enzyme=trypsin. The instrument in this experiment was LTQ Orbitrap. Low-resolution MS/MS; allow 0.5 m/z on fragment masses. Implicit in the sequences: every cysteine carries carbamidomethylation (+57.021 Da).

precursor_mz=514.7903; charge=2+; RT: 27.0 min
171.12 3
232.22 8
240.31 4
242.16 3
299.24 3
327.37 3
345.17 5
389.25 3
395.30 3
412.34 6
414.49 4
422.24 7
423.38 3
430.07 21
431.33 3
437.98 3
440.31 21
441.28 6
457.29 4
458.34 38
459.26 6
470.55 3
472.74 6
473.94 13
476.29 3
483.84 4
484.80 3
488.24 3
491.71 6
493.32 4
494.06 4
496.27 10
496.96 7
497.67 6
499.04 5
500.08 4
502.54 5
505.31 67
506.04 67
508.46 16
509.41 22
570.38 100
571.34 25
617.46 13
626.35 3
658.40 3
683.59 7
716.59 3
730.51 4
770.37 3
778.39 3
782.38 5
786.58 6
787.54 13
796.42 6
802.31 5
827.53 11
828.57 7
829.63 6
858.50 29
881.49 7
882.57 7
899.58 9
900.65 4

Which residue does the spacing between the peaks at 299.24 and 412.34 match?
A gap of 113.10 fits leucine or isoleucine (L/I), residue mass 113.08.

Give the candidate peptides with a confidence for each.
AVAGLDLNGAK
Estimated probability: 99%

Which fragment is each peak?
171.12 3 b2
232.22 8 ?
240.31 4 ?
242.16 3 b3
299.24 3 b4
327.37 3 ?
345.17 5 ?
389.25 3 y4
395.30 3 ?
412.34 6 b5
414.49 4 ?
422.24 7 ?
423.38 3 ?
430.07 21 y9++
431.33 3 ?
437.98 3 ?
440.31 21 ?
441.28 6 ?
457.29 4 ?
458.34 38 ?
459.26 6 ?
470.55 3 ?
472.74 6 ?
473.94 13 ?
476.29 3 ?
483.84 4 ?
484.80 3 ?
488.24 3 ?
491.71 6 ?
493.32 4 ?
494.06 4 ?
496.27 10 ?
496.96 7 ?
497.67 6 ?
499.04 5 ?
500.08 4 ?
502.54 5 ?
505.31 67 prec-H2O++
506.04 67 ?
508.46 16 ?
509.41 22 b6-H2O
570.38 100 ?
571.34 25 ?
617.46 13 y6
626.35 3 ?
658.40 3 ?
683.59 7 ?
716.59 3 ?
730.51 4 y7
770.37 3 ?
778.39 3 ?
782.38 5 ?
786.58 6 ?
787.54 13 y8
796.42 6 ?
802.31 5 ?
827.53 11 ?
828.57 7 ?
829.63 6 ?
858.50 29 y9
881.49 7 ?
882.57 7 b10
899.58 9 ?
900.65 4 ?

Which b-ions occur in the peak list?
b2, b3, b4, b5 and b10.

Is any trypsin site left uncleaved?
Missed cleavages: none.